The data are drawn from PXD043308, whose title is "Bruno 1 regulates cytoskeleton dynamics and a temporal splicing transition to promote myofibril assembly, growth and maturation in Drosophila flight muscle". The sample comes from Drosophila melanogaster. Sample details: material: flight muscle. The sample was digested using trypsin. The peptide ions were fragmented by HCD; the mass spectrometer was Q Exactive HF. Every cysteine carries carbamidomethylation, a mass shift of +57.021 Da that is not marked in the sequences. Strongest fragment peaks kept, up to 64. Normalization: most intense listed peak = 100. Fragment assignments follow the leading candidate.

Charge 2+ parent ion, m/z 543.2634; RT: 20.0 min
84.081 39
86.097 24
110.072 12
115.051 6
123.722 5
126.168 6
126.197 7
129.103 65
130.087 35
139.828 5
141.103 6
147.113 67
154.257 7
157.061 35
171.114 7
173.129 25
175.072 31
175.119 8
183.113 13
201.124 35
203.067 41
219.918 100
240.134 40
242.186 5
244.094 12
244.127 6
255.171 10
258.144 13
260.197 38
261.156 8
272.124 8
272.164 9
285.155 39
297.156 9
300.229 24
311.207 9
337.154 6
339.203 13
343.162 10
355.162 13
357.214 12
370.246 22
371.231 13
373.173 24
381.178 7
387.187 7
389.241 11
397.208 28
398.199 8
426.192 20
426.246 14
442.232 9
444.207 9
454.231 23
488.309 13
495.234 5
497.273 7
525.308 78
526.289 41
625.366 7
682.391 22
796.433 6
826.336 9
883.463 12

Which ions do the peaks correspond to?
147.113 = y1 | 260.197 = y2 | 389.241 = y3 | 488.309 = y4 | 625.366 = y5 | 682.391 = y6 | 796.433 = y7 | 883.463 = y8 | 442.232 = y8 2+ | 203.067 = b2 | 826.336 = b8 | 129.103 = y1-H2O | 130.087 = y1-NH3 | 242.186 = y2-H2O | 371.231 = y3-H2O | 175.072 = a2 | 84.081 = K-NH3 immonium | 86.097 = L/I immonium | 110.072 = H immonium

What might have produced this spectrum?
SDSNGHVELK
Assignment confidence: almost certain